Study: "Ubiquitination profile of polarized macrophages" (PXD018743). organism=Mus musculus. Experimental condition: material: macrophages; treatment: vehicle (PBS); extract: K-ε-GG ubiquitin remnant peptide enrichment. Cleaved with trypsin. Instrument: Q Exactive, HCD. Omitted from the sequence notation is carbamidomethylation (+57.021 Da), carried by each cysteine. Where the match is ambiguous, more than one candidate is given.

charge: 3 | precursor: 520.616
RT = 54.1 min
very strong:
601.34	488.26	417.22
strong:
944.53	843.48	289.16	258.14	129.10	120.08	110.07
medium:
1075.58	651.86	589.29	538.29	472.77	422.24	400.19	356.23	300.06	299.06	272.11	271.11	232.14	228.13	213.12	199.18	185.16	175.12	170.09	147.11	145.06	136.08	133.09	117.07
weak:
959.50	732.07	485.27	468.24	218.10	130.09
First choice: SGLLNMTK(gg)IAQGGR
How sure: 0.99
Next best: n/a
Formula: C64H114N22O21S
Matched intensity: 71%
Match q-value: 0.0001
Protein match: ArhGAP9 (Arhgap9, Q1HDU4)
Position in protein: 238-251
Organism: Mus musculus
Neutral mass: 1558.826 Da
Residues whose order the peaks leave open: S1-G2, L4-N5
Ions assigned: 117.07 = a2+, 145.06 = b2+, 175.12 = y1+, 228.13 = int(LN), 232.14 = y2+, 258.14 = b3+, 289.16 = y3+, 356.23 = int(K(gg)I), 400.19 = y4-NH3+, 417.22 = y4+, 422.24 = y7++, 468.24 = b5-NH3+, 472.77 = y8++, 485.27 = b5+, 488.26 = y5+, 538.29 = y9++, 601.34 = y6+, 651.86 = y11++, 843.48 = y7+, 944.53 = y8+, 959.50 = b8+, 1075.58 = y9+